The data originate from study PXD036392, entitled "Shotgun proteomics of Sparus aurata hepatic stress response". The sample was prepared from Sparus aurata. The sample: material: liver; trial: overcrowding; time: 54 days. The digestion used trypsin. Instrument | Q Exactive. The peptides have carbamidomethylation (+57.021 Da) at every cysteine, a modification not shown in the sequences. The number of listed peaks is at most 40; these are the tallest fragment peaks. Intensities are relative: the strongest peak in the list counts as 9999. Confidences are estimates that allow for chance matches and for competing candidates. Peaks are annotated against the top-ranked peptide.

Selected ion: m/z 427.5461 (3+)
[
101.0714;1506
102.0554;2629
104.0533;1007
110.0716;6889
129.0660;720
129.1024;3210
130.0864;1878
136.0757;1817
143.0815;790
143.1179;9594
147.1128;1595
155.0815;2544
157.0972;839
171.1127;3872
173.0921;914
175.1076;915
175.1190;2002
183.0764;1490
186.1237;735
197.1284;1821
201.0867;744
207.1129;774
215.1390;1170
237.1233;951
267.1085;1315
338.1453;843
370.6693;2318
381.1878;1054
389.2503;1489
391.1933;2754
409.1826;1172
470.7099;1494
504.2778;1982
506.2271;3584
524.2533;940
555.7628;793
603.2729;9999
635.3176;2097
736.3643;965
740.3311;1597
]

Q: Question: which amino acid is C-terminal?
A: It is arginine (R).

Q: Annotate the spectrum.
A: 102.06 (imm. E) | 110.07 (imm. H) | 143.08 (AA internal) | 143.12 (a2) | 171.11 (b2) | 173.09 (AE-CO internal) | 175.12 (y1) | 183.08 (AE-H2O internal) | 201.09 (AE internal) | 267.11 (EH internal) | 338.15 (AEH internal) | 370.67 (y6++) | 391.19 (y3) | 409.18 (AAEH internal) | 470.71 (y8++) | 555.76 (y10++) | 603.27 (y5) | 740.33 (y6)

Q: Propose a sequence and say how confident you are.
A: {"GLVAAEHPDSER": "99%"}

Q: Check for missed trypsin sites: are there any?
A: No, none.